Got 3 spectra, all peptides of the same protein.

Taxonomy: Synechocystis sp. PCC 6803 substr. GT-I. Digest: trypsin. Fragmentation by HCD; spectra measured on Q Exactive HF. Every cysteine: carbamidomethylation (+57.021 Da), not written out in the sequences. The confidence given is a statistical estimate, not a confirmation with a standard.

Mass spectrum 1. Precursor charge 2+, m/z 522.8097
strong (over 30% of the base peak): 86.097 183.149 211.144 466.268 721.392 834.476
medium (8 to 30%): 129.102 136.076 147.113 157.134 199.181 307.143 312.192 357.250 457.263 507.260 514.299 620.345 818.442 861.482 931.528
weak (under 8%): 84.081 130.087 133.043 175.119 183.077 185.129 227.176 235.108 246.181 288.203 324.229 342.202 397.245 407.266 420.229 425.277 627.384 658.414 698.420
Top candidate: LPLTLSICK
Assignment confidence: 99%
Interpreted peaks: imm K-NH3 84.081, imm L/I 86.097, y1-H2O 129.102, y1-NH3 130.087, imm C(cam) 133.043, y1 147.113, a2 183.149, b2 211.144, y2 307.143, PLT internal 312.192, b3 324.229, b4-H2O 407.266, y3 420.229, b4 425.277, y8-H2O(2+) 457.263, y8(2+) 466.268, y4 507.260, parent-NH3(2+) 514.299, y5 620.345, y6 721.392, y7 834.476, y8 931.528

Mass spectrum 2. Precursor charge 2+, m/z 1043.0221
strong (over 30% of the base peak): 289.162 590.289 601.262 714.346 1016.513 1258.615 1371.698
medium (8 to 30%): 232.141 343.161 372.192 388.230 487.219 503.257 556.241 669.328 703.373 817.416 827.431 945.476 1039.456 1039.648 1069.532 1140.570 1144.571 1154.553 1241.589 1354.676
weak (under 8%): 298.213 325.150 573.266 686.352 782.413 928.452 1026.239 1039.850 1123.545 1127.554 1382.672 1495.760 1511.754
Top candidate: [Gln->pyro-Glu]-QFLDNLLNQAQNLSDVGGR
Assignment confidence: 99%
Interpreted peaks: y2 232.141, y3 289.162, LDN internal 343.161, b3 372.192, y4 388.230, b4 487.219, y5 503.257, y6-NH3 573.266, y6 590.289, b5 601.262, y13(2+) 686.352, y7 703.373, b6 714.346, y8 817.416, b7 827.431, y9-NH3 928.452, y9 945.476, y10 1016.513, b9 1069.532, b10-NH3 1123.545, y11-NH3 1127.554, b10 1140.570, y11 1144.571, y12-NH3 1241.589, y12 1258.615, y13-NH3 1354.676, y13 1371.698, b12 1382.672, b13 1495.760

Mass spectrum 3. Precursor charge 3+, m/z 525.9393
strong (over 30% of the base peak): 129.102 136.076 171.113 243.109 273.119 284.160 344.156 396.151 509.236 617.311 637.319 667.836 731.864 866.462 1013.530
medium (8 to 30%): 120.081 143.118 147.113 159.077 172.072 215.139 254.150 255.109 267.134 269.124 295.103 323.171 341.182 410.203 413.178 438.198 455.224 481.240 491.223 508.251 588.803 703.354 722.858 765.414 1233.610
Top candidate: LGATGYFTKPYTEK
Assignment confidence: 99%
Interpreted peaks: imm F 120.081, y1-H2O 129.102, imm Y 136.076, a2 143.118, y1 147.113, TG internal 159.077, b2 171.113, y9(2+) 588.803, y10(2+) 617.311, y5 637.319, y11(2+) 667.836, y12(2+) 703.354, y13-H2O(2+) 722.858, y13(2+) 731.864, y6 765.414, y7 866.462, y8 1013.530, y10 1233.610

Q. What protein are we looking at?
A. histidine kinase (slr0322, Q55527).

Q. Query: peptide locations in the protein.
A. QFLDNLLNQAQNLSDVGGR (310-328), LPLTLSICK (621-629), LGATGYFTKPYTEK (895-908).

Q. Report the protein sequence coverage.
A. 42 out of 1095 residues (4%).